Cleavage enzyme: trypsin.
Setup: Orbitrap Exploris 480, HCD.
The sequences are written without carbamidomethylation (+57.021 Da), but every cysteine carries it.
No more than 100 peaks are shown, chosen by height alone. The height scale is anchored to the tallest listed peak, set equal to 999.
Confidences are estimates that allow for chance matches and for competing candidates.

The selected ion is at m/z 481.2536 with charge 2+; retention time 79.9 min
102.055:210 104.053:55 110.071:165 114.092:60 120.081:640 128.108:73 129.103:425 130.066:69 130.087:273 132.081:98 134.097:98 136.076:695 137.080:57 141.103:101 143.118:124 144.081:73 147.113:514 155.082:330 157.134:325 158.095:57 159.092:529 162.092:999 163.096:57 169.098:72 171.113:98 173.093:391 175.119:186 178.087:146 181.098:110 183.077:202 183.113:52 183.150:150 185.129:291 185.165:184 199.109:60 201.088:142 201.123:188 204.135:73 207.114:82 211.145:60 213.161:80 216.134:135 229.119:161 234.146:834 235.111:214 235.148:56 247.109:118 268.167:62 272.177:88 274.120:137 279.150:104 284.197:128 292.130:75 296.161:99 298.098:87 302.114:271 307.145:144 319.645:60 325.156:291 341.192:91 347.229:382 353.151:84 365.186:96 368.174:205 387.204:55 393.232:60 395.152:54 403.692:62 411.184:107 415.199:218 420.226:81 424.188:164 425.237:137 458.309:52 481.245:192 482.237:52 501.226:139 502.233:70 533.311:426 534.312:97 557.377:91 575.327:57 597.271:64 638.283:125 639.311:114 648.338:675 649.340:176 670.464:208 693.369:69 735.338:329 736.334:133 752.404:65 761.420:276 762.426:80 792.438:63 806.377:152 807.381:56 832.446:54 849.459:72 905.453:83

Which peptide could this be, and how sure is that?
EALDWLSK
Est. probability: 99%

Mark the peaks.
y2 (234.146) | y5 (648.338) | W immonium (159.092) | y1 (147.113) | y4 (533.311) | y1-H2O (129.103) | a2 (173.093) | y3 (347.229) | y6 (761.420) | y1-NH3 (130.087) | internal LDW (415.199) | a1 (102.055) | b2-H2O (183.077) | y5 isotope (649.340) | b2 (201.088) | y2-H2O (216.134) | b4-H2O (411.184) | b3-H2O (296.161) | y4 isotope (534.312) | y6 isotope (762.426) | internal DWLS (502.233) | b5-H2O (597.271) | y2 isotope (235.148) | internal WLS (387.204)

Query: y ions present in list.
y1, y2, y3, y4, y5 and y6.

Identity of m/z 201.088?
m/z 201.088, ion b2, the first 2 residues (EA), charge 1+.

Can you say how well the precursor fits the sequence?
theoretical_mz=481.2531; error=+1.0 ppm.

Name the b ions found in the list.
b2.